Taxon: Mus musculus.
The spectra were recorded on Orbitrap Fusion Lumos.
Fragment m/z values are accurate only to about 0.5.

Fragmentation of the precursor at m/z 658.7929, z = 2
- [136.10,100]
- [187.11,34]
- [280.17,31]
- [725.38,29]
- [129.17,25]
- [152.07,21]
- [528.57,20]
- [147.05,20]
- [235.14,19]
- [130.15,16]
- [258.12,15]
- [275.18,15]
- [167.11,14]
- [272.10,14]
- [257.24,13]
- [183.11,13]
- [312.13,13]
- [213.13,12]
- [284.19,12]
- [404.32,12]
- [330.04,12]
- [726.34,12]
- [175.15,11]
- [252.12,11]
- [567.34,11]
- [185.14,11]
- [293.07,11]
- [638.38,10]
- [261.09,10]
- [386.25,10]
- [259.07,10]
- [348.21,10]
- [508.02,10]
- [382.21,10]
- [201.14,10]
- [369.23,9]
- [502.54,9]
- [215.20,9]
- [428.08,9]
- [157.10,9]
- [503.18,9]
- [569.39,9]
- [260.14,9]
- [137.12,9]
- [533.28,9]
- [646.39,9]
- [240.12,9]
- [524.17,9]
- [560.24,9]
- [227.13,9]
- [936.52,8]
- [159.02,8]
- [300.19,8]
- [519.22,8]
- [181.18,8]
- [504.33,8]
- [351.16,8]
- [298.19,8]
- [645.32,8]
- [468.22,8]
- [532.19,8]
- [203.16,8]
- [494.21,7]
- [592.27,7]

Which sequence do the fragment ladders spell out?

The precursor sits at m/z 658.7929 with charge 2+, so the neutral mass is 1315.571 Da.

With water plus a proton (19.018) as the starting point, the y ladder from the C-terminus reads:
y1 147.05: +128.03 = K/Q
y2 275.18: +128.13 = K/Q
y3 404.32: +129.14 = E
y4 567.34: +163.02 = Y
y5 638.38: +71.04 = A
y6 725.38: +87.00 = S
From the last y ion up to MH+: 591.20 = residues left unassigned

b ions: N-terminus first, starting mass one proton (1.007):
b2 215.20: +214.19 = tentatively D + V, or L/I + T, order unknown
b 382.21: +167.01 = residues left unassigned
b 592.27: +210.06 = tentatively L/I + P, order unknown

Partial sequence: <gap 214.19><gap 167.01><gap 210.06>SAYE(K/Q)(K/Q).

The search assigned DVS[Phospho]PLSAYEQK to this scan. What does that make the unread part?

214.19 Da is DV, whose residues add up to 214.095.
167.01 Da is S[Phospho], whose residues add up to 166.998.
210.06 Da is PL, whose residues add up to 210.137.
Peptide mass: 1315.570 Da (calculated).

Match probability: 99%
Ion assignments: 129.17 (y1-H2O); 136.10 (Imm-Y); 147.05 (y1); 187.11 (a2); 215.20 (b2); 257.24 (y2-H2O); 275.18 (y2); 284.19 (b3-H3PO4); 382.21 (b3); 386.25 (y3-H2O); 404.32 (y3); 468.22 (y8 2+); 494.21 (b5-H3PO4); 567.34 (y4); 592.27 (b5); 638.38 (y5); 725.38 (y6); 726.34 (y6 13C)